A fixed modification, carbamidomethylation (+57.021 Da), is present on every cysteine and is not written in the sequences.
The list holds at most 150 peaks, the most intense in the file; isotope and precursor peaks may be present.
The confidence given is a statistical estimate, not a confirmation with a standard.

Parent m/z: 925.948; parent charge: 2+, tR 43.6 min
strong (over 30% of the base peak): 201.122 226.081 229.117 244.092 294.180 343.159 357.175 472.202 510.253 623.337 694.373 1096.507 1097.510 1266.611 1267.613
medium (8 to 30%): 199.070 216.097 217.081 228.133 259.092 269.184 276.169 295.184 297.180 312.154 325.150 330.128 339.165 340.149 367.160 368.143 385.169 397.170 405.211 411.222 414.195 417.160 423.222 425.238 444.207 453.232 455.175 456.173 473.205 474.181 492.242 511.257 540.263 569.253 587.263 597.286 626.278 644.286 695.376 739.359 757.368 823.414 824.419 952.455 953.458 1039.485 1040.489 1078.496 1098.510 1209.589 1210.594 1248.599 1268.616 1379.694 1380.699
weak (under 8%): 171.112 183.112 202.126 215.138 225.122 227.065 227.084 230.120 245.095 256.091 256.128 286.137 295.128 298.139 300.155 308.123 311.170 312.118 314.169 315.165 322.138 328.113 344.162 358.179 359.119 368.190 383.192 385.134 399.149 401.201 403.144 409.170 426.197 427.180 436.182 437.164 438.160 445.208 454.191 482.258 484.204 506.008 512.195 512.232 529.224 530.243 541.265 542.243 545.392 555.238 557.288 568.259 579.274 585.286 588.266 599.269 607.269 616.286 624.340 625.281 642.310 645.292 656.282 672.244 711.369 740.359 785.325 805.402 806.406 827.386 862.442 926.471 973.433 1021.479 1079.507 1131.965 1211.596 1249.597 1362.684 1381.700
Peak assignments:
294.18 y2
423.22 y3
510.25 y4
623.34 y5
694.37 y6
823.41 y7
952.46 y8
1039.49 y9
1096.51 y10
1209.59 y11
1266.61 y12
1379.69 y13
229.12 b2
343.16 b3
472.20 b4
585.29 b5
642.31 b6
276.17 y2-H2O
405.21 y3-H2O
492.24 y4-H2O
805.40 y7-H2O
1021.48 y9-H2O
1078.50 y10-H2O
1248.60 y12-H2O
325.15 b3-H2O
454.19 b4-H2O
455.18 b4-NH3
568.26 b5-NH3
625.28 b6-NH3
201.12 a2
315.17 a3
444.21 a4
557.29 a5
171.11 int LG
199.07 int SE-H2O
216.10 int NE-CO
217.08 int SE
226.08 int NE-H2O
228.13 int LN
244.09 int NE
259.09 int EE
300.16 int ELG
312.12 int EEA-H2O
314.17 int EAL
330.13 int EEA
339.17 int LNE-H2O
357.18 int LNE
401.20 int EALS
403.14 int GSEE
414.20 int NELG
417.16 int SEEA
202.13 a2 isotope
227.08 int NE-H2O isotope
230.12 b2 isotope
245.10 int NE isotope
295.18 y2 isotope
344.16 b3 isotope
358.18 int LNE isotope
445.21 a4 isotope
473.21 b4 isotope
511.26 y4 isotope
624.34 y5 isotope
695.38 y6 isotope
806.41 y7-H2O isotope
824.42 y7 isotope
953.46 y8 isotope
1040.49 y9 isotope
1079.51 y10-H2O isotope
1097.51 y10 isotope
1098.51 y10 2nd isotope
1210.59 y11 isotope
1211.60 y11 2nd isotope
1249.60 y12-H2O isotope
1267.61 y12 isotope
1268.62 y12 2nd isotope
1380.70 y13 isotope
1381.70 y13 2nd isotope
Plausible peptides:
* DLNELGLGSEEALSEFK (prob. 99%)
Mods: none
Molecular formula: C80H127N19O31
Monoisotopic mass: 1849.8945 Da
Explained intensity: 76%
Bonds covered: 14 of 16
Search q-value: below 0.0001
Order taken from the database: D1-L2, F16-K17

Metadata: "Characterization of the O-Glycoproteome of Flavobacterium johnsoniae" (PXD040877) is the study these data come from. Source organism: Flavobacterium johnsoniae UW101. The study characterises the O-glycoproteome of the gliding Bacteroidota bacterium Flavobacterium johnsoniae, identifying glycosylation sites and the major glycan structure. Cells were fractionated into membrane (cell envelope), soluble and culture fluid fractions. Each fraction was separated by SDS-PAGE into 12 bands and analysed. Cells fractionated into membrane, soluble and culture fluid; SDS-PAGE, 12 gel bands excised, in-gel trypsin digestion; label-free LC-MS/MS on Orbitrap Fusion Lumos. The sample: strain: UW101; material: soluble fraction; extract: SDS-PAGE gel bands, trypsin digest. Digestion: trypsin. What were the spectra measured on? Orbitrap Fusion Lumos.